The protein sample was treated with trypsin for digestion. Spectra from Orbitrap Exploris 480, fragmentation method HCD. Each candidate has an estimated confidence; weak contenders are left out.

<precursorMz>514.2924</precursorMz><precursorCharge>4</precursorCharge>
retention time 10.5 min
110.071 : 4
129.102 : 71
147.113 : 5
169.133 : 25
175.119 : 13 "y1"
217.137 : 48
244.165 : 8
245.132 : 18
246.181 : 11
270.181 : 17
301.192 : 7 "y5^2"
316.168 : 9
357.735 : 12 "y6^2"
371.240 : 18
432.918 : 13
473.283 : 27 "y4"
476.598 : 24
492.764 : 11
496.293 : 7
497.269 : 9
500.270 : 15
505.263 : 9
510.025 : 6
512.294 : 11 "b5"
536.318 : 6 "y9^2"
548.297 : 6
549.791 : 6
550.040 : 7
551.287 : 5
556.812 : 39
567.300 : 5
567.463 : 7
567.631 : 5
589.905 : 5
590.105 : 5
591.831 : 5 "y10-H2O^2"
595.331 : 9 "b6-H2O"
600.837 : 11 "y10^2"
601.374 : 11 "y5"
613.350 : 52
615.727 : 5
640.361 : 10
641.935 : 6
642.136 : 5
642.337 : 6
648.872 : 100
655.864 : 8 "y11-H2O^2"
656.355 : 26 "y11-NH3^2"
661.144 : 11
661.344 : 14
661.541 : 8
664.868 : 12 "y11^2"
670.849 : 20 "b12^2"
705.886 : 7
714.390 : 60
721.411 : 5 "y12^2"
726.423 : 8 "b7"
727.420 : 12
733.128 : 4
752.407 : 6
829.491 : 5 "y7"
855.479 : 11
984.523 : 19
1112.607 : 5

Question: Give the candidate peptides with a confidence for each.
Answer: VRQGATLQENKDIKGQIR (99%)
Probably co-isolated: IMALKEQNGGKPVR (3+, m/z 514.29): 245.132 [b2], 316.168 [b3], 371.240 [y3], 727.420 [y7], 855.479 [y8], 984.523 [y9]